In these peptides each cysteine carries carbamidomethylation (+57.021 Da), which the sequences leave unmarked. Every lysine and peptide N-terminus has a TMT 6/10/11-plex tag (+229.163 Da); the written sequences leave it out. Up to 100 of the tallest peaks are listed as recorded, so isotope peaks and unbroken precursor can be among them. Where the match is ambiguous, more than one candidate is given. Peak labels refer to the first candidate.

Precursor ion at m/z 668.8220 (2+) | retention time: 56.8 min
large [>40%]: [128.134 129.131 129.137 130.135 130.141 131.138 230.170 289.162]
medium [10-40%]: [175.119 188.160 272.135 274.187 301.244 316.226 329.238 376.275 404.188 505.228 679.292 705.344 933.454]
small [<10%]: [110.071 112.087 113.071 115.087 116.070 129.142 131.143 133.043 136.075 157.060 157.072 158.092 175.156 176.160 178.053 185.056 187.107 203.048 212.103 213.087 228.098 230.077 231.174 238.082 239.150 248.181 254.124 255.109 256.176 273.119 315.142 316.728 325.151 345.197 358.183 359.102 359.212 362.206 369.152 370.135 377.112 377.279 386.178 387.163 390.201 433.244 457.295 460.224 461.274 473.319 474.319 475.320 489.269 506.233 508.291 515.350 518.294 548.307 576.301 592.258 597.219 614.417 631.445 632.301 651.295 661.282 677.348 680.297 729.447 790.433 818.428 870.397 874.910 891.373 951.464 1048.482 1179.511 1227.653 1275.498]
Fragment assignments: 175.119 -> y1 | 289.162 -> y2 | 404.188 -> y3 | 632.301 -> y5 | 329.238 -> b1 | 489.269 -> b2 | 576.301 -> b3 | 705.344 -> b4 | 818.428 -> b5 | 933.454 -> b6 | 1048.482 -> b7 | 158.092 -> y1-NH3 | 272.135 -> y2-NH3 | 386.178 -> y3-H2O | 387.163 -> y3-NH3 | 301.244 -> a1 | 461.274 -> a2 | 548.307 -> a3 | 677.348 -> a4 | 790.433 -> a5 | 359.102 -> int(CSE-H2O) | 377.112 -> int(CSE) | 112.087 -> immonium R-NH3 | 133.043 -> immonium C(cam) | 230.170 -> cleaved tag | 128.134 -> tag reporter | 129.131 -> tag reporter | 129.137 -> tag reporter | 129.142 -> tag reporter | 130.135 -> tag reporter | 130.141 -> tag reporter | 131.138 -> tag reporter | 131.143 -> tag reporter | 231.174 -> cleaved tag M+1
Rank 1: VCSELDN[+0.9840]NR - high, 99%
Molecular formula: C50[13C]4H90N15[15N]O21S; Theoretical neutral mass: 1335.6292 Da; Cleavages seen: 8 of 8; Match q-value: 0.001; From protein: Epidermal growth factor receptor substrate 15 (EPS15, P42566); Residues: 585-593; Protein's organism: Homo sapiens; Measured neutral mass: 1335.629 Da; Order not fixed by the main ion series: none

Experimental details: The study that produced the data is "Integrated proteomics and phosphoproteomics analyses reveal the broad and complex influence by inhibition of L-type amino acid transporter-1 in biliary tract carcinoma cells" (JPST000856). This one is from Homo sapiens. Conditions of this sample: strain: KKU-100; material: biliary tract cancer cells; extract: whole proteome. Protein digestion was performed with trypsin. Source instrument: Q Exactive.